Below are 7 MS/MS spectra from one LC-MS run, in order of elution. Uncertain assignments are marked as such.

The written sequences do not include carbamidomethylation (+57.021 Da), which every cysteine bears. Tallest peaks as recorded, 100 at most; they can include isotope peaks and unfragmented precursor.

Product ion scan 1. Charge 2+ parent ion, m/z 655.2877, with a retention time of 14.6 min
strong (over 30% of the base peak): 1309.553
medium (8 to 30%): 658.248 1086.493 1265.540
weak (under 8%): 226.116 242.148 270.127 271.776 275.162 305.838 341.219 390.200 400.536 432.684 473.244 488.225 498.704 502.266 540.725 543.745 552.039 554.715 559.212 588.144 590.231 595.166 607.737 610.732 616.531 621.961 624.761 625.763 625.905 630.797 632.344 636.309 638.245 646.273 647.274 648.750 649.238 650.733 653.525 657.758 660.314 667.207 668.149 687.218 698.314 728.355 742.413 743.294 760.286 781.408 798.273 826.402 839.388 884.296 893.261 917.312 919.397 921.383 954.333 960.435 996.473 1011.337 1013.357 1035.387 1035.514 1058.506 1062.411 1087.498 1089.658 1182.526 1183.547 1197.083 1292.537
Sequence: unidentified
Measured neutral mass: 1308.561 Da

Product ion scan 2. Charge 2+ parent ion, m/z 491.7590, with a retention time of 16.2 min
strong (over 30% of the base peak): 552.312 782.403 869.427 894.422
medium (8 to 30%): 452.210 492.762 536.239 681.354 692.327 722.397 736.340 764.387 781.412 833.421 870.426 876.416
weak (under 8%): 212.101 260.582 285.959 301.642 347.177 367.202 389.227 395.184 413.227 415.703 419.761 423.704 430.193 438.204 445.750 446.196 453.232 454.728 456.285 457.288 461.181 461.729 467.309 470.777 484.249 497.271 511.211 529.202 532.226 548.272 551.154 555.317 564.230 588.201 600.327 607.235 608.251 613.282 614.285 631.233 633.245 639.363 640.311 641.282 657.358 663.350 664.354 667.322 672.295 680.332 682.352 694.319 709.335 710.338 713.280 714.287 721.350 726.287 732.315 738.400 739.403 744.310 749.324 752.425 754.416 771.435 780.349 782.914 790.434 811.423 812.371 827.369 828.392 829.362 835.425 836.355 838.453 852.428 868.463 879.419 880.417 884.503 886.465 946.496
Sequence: LSTEYTIR
Certainty: fairly high, 90%
Not ruled out: none
Chemical formula: C43H71N11O15 | Calculated monoisotopic mass: 981.5131 Da | Mass error: -9.8 ppm | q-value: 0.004 | Taxon: Periconia digitata | Measured neutral mass: 981.503 Da | Residues the ladder does not order: Y5-R8
Identified fragments:
552.312,y4
681.354,y5 +E
782.403,y6 +T
869.427,y7 +S
663.350,y5-H2O
764.387,y6-H2O
682.352,y5 iso1
870.426,y7 iso1

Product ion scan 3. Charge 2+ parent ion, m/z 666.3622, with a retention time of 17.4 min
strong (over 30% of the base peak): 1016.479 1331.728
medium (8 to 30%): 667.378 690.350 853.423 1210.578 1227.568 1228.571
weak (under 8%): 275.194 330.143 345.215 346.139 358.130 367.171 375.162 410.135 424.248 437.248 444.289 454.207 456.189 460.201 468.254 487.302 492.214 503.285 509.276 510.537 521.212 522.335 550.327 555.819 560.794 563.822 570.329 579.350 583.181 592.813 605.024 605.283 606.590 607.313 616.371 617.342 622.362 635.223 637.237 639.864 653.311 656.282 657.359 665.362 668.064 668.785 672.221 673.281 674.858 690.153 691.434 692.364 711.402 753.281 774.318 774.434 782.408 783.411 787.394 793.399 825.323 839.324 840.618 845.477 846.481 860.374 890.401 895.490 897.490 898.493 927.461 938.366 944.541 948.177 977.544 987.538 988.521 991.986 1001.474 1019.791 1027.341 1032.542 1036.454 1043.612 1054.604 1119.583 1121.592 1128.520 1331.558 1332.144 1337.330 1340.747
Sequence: VISHLDPNAPIR
Certainty: medium, 75%
Not ruled out: something unlisted (very low, 25%)
Measured neutral mass: 1330.710 Da
Identified fragments:
570.329,y5
782.408,y7 +DP
895.490,y8 +L
1032.542,y9 +H
1119.583,y10 +S
437.248,b4
550.327,b5 +L
522.335,a5
657.359,prec-H2O^2
1331.728,prec
783.411,y7 iso1

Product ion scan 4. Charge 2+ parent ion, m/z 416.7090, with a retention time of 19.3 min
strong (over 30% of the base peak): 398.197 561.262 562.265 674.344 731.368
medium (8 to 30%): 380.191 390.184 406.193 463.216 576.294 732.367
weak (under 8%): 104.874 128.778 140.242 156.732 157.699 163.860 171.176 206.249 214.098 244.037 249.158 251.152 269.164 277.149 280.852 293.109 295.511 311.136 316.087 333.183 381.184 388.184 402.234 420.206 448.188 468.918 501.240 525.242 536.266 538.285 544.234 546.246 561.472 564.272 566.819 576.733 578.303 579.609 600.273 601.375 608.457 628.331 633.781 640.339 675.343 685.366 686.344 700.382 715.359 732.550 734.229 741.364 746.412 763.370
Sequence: no reliable match
Measured neutral mass: 831.403 Da

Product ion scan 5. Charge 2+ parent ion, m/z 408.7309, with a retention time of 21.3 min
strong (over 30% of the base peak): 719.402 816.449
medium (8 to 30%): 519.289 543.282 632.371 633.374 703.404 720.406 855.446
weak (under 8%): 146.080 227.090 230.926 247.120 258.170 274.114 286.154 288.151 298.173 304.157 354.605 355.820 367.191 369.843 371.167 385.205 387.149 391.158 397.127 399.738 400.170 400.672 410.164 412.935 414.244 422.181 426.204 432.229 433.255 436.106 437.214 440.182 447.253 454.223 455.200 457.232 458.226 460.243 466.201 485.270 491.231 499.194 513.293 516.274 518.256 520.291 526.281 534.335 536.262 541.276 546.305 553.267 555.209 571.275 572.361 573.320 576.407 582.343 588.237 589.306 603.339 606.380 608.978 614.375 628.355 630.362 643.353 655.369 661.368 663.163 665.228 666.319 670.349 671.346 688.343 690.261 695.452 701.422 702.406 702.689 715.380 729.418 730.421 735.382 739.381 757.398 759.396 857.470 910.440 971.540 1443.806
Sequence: PSLSWVK
Certainty: medium, 80%
Not ruled out: something unlisted (very low, 20%)
Measured neutral mass: 815.447 Da
Identified fragments:
519.289,y4
632.371,y5 +L
719.402,y6 +S
298.173,b3 +PSL
385.205,b4 +S
670.349,b6 +WV
414.244,y3-H2O
367.191,b4-H2O
553.267,b5-H2O
816.449,prec
288.151,internal SLS
520.291,y4 iso1
633.374,y5 iso1
671.346,b6 iso1
720.406,y6 iso1

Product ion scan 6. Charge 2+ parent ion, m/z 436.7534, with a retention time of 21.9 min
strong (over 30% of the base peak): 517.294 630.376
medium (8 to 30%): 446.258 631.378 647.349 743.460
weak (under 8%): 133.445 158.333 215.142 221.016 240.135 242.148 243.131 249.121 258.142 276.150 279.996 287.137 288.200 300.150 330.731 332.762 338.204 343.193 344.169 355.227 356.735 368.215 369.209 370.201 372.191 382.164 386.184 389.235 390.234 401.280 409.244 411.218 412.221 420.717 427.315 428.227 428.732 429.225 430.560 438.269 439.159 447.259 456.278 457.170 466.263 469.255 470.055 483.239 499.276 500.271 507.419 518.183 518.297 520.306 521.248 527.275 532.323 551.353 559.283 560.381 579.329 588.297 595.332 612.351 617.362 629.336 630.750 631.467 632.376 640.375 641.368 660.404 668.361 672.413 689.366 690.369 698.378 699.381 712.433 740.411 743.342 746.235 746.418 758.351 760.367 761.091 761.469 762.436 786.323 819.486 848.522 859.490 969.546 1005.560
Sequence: ELIAGLEK
Certainty: high, 98%
Not ruled out: none
Chemical formula: C39H69N9O13 | Calculated monoisotopic mass: 871.5015 Da | Mass error: -10.6 ppm | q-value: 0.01 | Taxon: Periconia digitata | Measured neutral mass: 871.492 Da | Residues the ladder does not order: E7-K8
Identified fragments:
276.150,y2 +EK
389.235,y3 +L
446.258,y4 +G
517.294,y5 +A
630.376,y6 +I
743.460,y7 +L
243.131,b2 +EL
258.142,y2-H2O
429.225,y4-NH3
499.276,y5-H2O
500.271,y5-NH3
338.204,b3-H2O
409.244,b4-H2O
466.263,b5-H2O
242.148,internal IAG
300.150,internal GLE
447.259,y4 iso1
518.297,y5 iso1
631.378,y6 iso1
632.376,y6 iso2

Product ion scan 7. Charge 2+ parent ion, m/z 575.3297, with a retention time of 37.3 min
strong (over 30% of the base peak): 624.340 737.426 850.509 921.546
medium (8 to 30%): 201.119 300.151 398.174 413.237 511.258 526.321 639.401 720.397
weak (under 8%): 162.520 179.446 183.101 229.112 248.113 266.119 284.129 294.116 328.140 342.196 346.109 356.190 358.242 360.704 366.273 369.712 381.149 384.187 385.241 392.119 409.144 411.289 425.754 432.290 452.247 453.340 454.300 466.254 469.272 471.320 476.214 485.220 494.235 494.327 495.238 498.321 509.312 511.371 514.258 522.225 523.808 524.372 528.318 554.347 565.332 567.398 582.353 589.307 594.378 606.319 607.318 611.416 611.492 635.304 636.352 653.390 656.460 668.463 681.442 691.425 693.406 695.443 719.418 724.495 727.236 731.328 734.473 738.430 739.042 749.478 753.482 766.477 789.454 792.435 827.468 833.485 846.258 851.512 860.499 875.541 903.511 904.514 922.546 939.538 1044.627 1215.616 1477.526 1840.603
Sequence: unidentified
Measured neutral mass: 1148.645 Da

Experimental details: The sample was sourced from Periconia digitata. Sample conditions: strain: Y3 (CNCM I-4278); material: mycelium. Digestion: trypsin. Mass spectrometer: timsTOF Pro.